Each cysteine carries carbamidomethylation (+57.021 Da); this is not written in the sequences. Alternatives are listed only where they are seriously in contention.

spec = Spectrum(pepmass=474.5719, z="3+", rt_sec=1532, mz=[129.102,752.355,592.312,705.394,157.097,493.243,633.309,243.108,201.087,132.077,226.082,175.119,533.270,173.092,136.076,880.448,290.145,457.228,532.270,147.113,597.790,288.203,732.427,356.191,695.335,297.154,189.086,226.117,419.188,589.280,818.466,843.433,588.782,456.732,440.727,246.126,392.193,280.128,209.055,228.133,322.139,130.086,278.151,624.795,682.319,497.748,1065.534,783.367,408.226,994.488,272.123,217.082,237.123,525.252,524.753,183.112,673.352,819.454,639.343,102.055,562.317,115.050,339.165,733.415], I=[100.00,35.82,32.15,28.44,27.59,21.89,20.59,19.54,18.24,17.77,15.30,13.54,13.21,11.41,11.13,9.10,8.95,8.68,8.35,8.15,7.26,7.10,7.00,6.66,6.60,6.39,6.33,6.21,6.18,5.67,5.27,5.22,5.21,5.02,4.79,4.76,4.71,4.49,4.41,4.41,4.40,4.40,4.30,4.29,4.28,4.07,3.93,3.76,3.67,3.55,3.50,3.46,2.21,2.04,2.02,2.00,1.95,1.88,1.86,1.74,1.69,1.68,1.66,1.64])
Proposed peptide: GVAEANKGYLEDR
Conf.: almost certain
PTMs: none
Calculated mass: 1420.6947 Da
Share of listed intensity explained: 56%
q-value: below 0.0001
Protein's organism: Nasonia vitripennis
Matched peaks: 129.102 -> a2, 752.355 -> y6, 157.097 -> b2, 633.309 -> y11^2, 201.087 -> internal AE, 175.119 -> y1, 533.270 -> y9^2, 173.092 -> internal AE-CO, 136.076 -> Y immonium, 880.448 -> y7, 290.145 -> y2, 532.270 -> y4, 597.790 -> y10^2, 695.335 -> y5, 419.188 -> y3, 589.280 -> y10-NH3^2, 588.782 -> y10-H2O^2, 440.727 -> y7^2, 228.133 -> b3, 624.795 -> y11-NH3^2, 497.748 -> y8^2, 1065.534 -> y9, 994.488 -> y8, 272.123 -> internal AEA, 525.252 -> y9-NH3^2 M+1, 524.753 -> y9-NH3^2, 102.055 -> E immonium, 339.165 -> b4-H2O
Probable second peptide in the scan: NQLVTNMK (2+, m/z 474.25): 147.113 -> y1, 243.108 -> b2, 278.151 -> y2, 356.191 -> b3, 392.193 -> y3, 493.243 -> y4, 592.312 -> y5, 705.394 -> y6

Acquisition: The sample comes from Nasonia vitripennis. The proteins were cleaved with trypsin. Analysis was carried out on Q Exactive HF.